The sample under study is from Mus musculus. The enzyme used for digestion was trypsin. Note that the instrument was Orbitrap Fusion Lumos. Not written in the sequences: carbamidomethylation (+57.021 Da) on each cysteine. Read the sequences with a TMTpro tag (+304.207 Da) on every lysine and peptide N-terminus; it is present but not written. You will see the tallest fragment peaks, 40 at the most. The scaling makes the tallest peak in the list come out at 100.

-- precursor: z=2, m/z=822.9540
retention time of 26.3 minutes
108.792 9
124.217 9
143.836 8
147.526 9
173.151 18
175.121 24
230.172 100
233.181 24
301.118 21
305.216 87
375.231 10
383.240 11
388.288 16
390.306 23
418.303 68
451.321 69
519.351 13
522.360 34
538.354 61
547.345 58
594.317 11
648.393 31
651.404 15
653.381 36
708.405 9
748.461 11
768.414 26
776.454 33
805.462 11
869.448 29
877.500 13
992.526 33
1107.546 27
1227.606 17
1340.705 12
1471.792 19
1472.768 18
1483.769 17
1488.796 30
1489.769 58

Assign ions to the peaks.
451.321 y1
538.354 y2
653.381 y3
768.414 y4
869.448 y5
1227.606 y8
418.303 b1
547.345 b2
648.393 b3
776.454 b4
877.500 b5
992.526 b6
1107.546 b7
390.306 a1
519.351 a2
748.461 a4
305.216 tag ion

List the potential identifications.
1) LETQTDDSK (prob. 0.99)

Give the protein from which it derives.
WD repeat-containing protein 35 (Wdr35, Q8BND3), residues 43 to 51; it is shared, with other genes numbering 1.

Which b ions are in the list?
b1, b2, b3, b4, b5, b6 and b7.

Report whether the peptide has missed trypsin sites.
No missed cleavages.